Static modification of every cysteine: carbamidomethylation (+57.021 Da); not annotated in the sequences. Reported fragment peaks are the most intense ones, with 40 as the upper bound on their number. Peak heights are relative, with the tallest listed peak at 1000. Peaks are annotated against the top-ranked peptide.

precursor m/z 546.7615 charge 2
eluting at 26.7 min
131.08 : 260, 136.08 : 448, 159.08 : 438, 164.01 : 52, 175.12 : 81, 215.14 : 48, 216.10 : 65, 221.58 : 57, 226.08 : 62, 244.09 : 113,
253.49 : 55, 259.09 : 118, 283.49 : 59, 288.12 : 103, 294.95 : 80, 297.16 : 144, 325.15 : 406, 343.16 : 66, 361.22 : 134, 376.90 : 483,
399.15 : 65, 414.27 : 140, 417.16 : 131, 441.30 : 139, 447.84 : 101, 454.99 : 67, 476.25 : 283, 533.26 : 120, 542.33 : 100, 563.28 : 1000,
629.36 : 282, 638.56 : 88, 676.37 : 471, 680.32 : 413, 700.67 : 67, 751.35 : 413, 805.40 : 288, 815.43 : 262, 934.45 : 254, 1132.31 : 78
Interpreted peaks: 175.12: y1 +R, 361.22: y3 +SV, 476.25: y4 +D, 563.28: y5 +S, 676.37: y6 +I, 805.40: y7 +Q(+0.98), 934.45: y8 +E, 159.08: b2 +SA, 288.12: b3 +E, 417.16: b4 +Q(+0.98), 399.15: b4-18, 131.08: a2, 259.09: int EQ(+0.98)
Candidate sequences:
1) SAEQ(+0.98)ISDSVR - 0.99
Calculated monoisotopic mass: 1091.5095 Da
Bond coverage: 7 of 9
Source protein: Protein SCO2 homolog, mitochondrial (SCO2, O43819)
Taxon: Homo sapiens

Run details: Taxonomy: Homo sapiens. Peptides were generated by digestion with trypsin. Fragmentation mode: HCD.